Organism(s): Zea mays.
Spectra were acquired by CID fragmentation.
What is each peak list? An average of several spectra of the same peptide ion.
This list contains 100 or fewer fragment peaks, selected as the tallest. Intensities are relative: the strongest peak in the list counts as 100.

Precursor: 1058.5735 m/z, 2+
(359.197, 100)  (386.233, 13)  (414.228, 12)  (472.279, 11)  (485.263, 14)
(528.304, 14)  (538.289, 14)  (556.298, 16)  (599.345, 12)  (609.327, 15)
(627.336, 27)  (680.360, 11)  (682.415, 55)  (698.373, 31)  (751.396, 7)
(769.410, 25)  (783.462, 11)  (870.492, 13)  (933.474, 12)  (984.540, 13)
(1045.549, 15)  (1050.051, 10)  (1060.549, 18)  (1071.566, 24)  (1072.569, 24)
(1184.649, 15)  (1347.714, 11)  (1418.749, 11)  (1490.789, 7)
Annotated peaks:
359.20	y3
472.28	y4
682.42	y6
783.46	y7
870.49	y8
984.54	y9
1071.57	y10
1184.65	y11
1347.71	y12
1418.75	y13
414.23	b5
485.26	b6
556.30	b7
627.34	b8
698.37	b9
769.41	b10
1045.55	b12
538.29	b7-H2O
609.33	b8-H2O
680.36	b9-H2O
751.40	b10-H2O
386.23	a5
528.30	a7
599.35	a8
1050.05	p-NH3 2+
1072.57	y10 13C
Likeliest peptide: LGSGVAAAAAYLSNSTPLIPSR - confident
Calculated monoisotopic mass: 2115.1324 Da